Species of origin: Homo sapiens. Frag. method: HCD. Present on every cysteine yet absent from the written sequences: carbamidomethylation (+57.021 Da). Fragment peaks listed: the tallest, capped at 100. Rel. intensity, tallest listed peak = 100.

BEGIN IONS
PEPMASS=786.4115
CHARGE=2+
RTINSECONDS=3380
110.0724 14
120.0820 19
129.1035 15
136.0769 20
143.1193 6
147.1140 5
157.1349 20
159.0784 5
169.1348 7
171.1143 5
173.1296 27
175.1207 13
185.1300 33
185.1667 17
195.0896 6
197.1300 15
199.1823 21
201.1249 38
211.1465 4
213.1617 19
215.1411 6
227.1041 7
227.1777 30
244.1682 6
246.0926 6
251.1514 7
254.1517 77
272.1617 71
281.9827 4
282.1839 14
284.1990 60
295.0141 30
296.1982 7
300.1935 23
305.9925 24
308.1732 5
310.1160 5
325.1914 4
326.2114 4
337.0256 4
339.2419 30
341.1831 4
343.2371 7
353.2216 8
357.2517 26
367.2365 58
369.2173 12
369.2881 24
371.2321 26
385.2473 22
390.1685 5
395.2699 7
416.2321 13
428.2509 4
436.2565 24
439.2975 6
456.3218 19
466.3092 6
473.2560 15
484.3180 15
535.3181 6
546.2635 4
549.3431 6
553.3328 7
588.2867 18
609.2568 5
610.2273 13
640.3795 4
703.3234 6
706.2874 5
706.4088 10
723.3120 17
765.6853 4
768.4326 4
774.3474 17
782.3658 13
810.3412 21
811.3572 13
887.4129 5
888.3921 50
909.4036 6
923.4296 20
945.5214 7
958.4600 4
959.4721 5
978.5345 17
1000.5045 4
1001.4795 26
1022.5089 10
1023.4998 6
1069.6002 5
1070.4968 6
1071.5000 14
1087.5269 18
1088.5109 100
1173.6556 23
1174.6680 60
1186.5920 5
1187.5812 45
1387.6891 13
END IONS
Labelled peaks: 110.0724: imm(H), 120.0820: imm(F), 157.1349: a2+, 185.1300: b2+, 244.1682: a3+, 254.1517: b3-H2O+, 272.1617: b3+, 282.1839: internal SLV-H2O, 300.1935: internal SLV, 308.1732: internal GHL, 310.1160: internal N(+0.98)GH, 357.2517: a4+, 367.2365: b4-H2O+, 371.2321: internal ASLV, 385.2473: b4+, 416.2321: y3+, 456.3218: a5+, 466.3092: b5-H2O+, 473.2560: y4+, 484.3180: b5+, 553.3328: b6-H2O+, 588.2867: y5+, 774.3474: y7+, 888.3921: y8+, 1001.4795: y9+, 1070.4968: y10-H2O+, 1088.5109: y10+, 1187.5812: y11+, 1387.6891: y13+
Candidate: LASLVSINADN(+0.98)GHLF [99%]
Modifications: deamidation on N11
Elemental formula: C70H110N18O23
Precursor mass error: +5.9 ppm
Explained intensity: 46%
Order not fixed by the main ion series: L1-A2, A9-D10, H13-F15